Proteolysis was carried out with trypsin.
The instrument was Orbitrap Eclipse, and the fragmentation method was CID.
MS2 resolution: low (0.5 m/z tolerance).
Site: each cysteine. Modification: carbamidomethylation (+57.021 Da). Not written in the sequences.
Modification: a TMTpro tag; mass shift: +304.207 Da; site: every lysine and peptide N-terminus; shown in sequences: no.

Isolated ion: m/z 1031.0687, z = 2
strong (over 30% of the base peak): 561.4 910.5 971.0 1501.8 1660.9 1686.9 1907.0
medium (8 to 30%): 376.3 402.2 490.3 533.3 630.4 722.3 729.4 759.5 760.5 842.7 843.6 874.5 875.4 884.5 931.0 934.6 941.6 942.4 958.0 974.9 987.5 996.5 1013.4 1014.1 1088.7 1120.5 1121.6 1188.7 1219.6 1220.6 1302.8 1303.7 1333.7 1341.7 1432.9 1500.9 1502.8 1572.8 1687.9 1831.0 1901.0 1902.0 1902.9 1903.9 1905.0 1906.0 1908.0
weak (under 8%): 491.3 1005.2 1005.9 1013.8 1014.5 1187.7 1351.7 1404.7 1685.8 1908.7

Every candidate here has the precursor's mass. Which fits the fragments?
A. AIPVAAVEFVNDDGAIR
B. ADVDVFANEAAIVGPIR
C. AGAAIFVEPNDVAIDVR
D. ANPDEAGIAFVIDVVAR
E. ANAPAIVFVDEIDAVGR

It's E: ANAPAIVFVDEIDAVGR. b and y ions with a match: 5 for A, 4 for B, 4 for C, 5 for D and 18 for E.

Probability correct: 99%
Annotation:
402.2	y4
630.4	y6
759.5	y7
874.5	y8
1120.5	y10
1219.6	y11
1500.9	y14
1685.8	y16
376.3	b1
490.3	b2
561.4	b3
729.4	b5
842.7	b6
941.6	b7
1088.7	b8
1187.7	b9
1302.8	b10
533.3	a3
491.3	b2+i
942.4	b7+i